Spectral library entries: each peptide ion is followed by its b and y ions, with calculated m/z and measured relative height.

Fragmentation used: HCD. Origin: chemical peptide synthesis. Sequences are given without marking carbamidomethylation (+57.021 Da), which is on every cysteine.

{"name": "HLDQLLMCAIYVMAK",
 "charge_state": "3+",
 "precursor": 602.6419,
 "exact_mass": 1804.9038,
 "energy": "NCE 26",
 "peak_list": [[147.113, 6, "y1"], [218.150, 9, "y2"], [251.150, 2, "b2"], [304.164, 10, "b5^2+"], [349.190, 13, "y3"], [360.706, 30, "b6^2+"], [362.707, 5, "y6^2+"], [398.225, 1, "y7^2+"], [426.226, 12, "b7^2+"], [448.259, 17, "y4"], [478.241, 24, "y8^2+"], [494.236, 26, "b4"], [506.241, 6, "b8^2+"], [541.760, 5, "b9^2+"], [543.761, 17, "y9^2+"], [598.302, 5, "b10^2+"], [607.320, 100, "b5"], [611.322, 53, "y5"], [679.833, 4, "b11^2+"], [720.404, 98, "b6"], [724.406, 44, "y6"], [729.368, 2, "b12^2+"], [795.443, 55, "y7"], [851.444, 32, "b7"], [955.474, 65, "y8"], [1011.475, 6, "b8"], [1082.512, 16, "b9"], [1086.514, 44, "y9"], [1195.596, 5, "b10"], [1199.599, 3, "y10"]]}

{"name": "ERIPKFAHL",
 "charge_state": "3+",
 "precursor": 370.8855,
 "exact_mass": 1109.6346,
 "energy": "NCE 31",
 "peak_list": [[132.102, 29, "y1"], [244.137, 4, "y4^2+"], [269.161, 79, "y2"], [286.151, 96, "b2"], [340.198, 27, "y3"], [356.711, 10, "y6^2+"], [386.229, 6, "b6^2+"], [399.235, 100, "b3"], [421.748, 14, "b7^2+"], [487.266, 47, "y4"], [490.277, 58, "b8^2+"], [615.361, 15, "y5"], [624.383, 16, "b5"], [842.488, 5, "b7"]]}

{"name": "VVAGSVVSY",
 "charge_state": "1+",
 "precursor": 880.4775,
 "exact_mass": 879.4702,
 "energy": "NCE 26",
 "peak_list": [[199.144, 8, "b2"], [269.113, 6, "y2"], [270.181, 3, "b3"], [327.203, 8, "b4"], [368.182, 6, "y3"], [414.235, 65, "b5"], [513.303, 100, "b6"], [611.304, 4, "y6"], [612.372, 41, "b7"], [682.341, 13, "y7"], [699.404, 12, "b8"]]}

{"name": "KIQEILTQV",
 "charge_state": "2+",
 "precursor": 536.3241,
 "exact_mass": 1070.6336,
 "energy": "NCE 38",
 "peak_list": [[118.086, 32, "y1"], [242.186, 7, "b2"], [246.145, 16, "y2"], [250.147, 2, "b4^2+"], [306.689, 2, "b5^2+"], [347.193, 7, "y3"], [370.245, 15, "b3"], [413.755, 6, "b7^2+"], [460.277, 1, "y4"], [499.287, 48, "b4"], [612.372, 100, "b5"], [725.456, 35, "b6"], [826.503, 7, "b7"], [954.562, 3, "b8"]]}

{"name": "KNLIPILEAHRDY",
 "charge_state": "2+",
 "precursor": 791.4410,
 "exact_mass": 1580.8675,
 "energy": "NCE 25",
 "peak_list": [[243.145, 6, "b2"], [356.229, 10, "b3"], [453.209, 2, "y3"], [469.313, 43, "b4"], [557.288, 4, "y9^2+"], [590.268, 2, "y4"], [613.830, 2, "y10^2+"], [643.391, 2, "b11^2+"], [661.305, 4, "y5"], [679.450, 1, "b6"], [700.904, 5, "b12^2+"], [727.394, 7, "y12^2+"], [790.348, 4, "y6"], [792.534, 2, "b7"], [903.432, 4, "y7"], [921.577, 1, "b8"], [1016.516, 1, "y8"], [1113.569, 100, "y9"], [1226.653, 6, "y10"], [1339.737, 3, "y11"], [1453.780, 1, "y12"]]}

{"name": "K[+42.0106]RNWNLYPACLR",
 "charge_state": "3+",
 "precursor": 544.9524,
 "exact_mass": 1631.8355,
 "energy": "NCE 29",
 "peak_list": [[175.119, 2, "y1"], [308.665, 20, "y5^2+"], [314.172, 1, "b4^2+"], [371.193, 17, "b5^2+"], [390.197, 3, "y6^2+"], [427.735, 11, "b6^2+"], [441.257, 2, "b3"], [448.234, 3, "y3"], [509.267, 2, "b7^2+"], [519.271, 6, "y4"], [616.324, 100, "y5"], [627.336, 3, "b4"], [741.379, 20, "b5"], [779.387, 12, "y6"], [854.463, 34, "b6"], [892.471, 2, "y7"], [1017.526, 7, "b7"]]}